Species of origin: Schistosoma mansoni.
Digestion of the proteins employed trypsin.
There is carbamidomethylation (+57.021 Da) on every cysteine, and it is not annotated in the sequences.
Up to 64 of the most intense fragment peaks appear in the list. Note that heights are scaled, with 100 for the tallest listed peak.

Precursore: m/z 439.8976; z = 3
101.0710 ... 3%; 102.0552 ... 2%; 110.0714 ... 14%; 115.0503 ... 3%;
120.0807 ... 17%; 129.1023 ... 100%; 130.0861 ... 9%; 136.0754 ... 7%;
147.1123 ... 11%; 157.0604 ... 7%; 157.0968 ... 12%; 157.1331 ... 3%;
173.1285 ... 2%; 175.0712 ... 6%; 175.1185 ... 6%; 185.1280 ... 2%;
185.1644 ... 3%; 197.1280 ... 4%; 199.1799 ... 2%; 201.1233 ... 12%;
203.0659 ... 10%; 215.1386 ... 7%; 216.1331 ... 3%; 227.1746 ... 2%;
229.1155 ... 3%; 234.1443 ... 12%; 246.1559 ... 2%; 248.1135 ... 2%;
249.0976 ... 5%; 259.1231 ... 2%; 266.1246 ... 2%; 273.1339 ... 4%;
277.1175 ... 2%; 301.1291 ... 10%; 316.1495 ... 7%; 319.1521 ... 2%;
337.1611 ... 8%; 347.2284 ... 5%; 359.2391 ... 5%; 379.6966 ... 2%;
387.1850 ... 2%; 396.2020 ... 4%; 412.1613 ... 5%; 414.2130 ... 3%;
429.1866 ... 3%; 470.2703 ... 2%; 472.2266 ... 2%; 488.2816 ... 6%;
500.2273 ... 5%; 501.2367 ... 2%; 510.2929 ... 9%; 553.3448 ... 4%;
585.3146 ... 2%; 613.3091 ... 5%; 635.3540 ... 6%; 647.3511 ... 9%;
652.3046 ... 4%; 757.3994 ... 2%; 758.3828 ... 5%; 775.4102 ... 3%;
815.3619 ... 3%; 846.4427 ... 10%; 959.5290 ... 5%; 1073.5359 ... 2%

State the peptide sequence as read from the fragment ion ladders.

From precursor m/z 439.8976 and charge 3+, the neutral mass comes to 1316.671 Da.

y ladder as read from the C-terminus, with water plus a proton (19.018) as the base:
y1 147.1123: +128.0945 = K
y2 234.1443: +87.0320 = S
y3 347.2284: +113.0841 = L/I
y4 510.2929: +163.0645 = Y
y5 647.3511: +137.0582 = H
y6 775.4102: +128.0591 = Q
y7 846.4427: +71.0325 = A
y8 959.5290: +113.0863 = L/I
From the final y ion to the full peptide (MH+): 358.15 = residues not identified by this step

From these steps alone: [358.15 Da]LAQHYLSK. L is written for L/I.

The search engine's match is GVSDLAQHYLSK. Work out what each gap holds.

- GVSD: calculated 358.149, observed 358.15
Total: 1316.672 Da calculated, 1316.671 Da from the precursor.

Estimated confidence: 99%
Marked peaks: 101.0710 immonium Q, 110.0714 immonium H, 129.1023 a2, 130.0861 y1-17, 136.0754 immonium Y, 147.1123 y1, 157.0968 b2, 157.1331 internal LA-28, 173.1285 internal LS-28, 175.0712 internal SD-28, 185.1280 internal LA, 201.1233 internal LS, 203.0659 internal SD, 216.1331 a3, 229.1155 internal DL, 234.1443 y2, 266.1246 internal QH, 273.1339 internal HY-28, 301.1291 internal HY, 316.1495 internal SDL, 337.1611 internal AQH, 347.2284 y3, 379.6966 y6-17(2+), 387.1850 internal SDLA, 414.2130 internal HYL, 429.1866 internal QHY, 500.2273 internal AQHY, 510.2929 y4, 647.3511 y5, 757.3994 y6-18, 758.3828 y6-17, 775.4102 y6, 846.4427 y7, 959.5290 y8